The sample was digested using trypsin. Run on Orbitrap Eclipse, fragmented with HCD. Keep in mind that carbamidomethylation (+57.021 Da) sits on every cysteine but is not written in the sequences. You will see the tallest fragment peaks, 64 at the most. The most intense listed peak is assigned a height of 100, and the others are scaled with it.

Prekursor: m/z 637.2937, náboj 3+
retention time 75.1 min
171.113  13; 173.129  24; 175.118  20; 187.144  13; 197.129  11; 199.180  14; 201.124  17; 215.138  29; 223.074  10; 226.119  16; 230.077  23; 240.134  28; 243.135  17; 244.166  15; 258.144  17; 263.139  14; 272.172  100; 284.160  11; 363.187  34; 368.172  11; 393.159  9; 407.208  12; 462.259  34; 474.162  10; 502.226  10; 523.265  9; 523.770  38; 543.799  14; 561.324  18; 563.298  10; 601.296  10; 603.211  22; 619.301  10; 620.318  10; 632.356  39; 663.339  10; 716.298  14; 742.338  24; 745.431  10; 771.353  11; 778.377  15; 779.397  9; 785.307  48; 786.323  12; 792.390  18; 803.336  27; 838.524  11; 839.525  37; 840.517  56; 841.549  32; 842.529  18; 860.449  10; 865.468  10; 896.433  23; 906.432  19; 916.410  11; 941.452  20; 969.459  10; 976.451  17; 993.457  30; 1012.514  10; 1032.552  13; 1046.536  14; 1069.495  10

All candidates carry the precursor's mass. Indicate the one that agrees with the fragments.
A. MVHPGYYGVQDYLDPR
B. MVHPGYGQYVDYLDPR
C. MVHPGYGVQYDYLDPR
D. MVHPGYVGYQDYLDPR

(C)

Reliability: good
Fragment assignments: 175.118 = y1, 272.172 = y2, 663.339 = y5, 778.377 = y6, 941.452 = y7, 1069.495 = y8, 368.172 = b3, 742.338 = b7, 969.459 = b9
Likely co-fragmented peptide: CPTDELSLSNCAVVSEK, 3+, precursor 636.96. Ions: 363.187 = y3, 462.259 = y4, 474.162 = b4, 561.324 = y5, 603.211 = b5, 792.390 = y7, 906.432 = y8, 916.410 = b8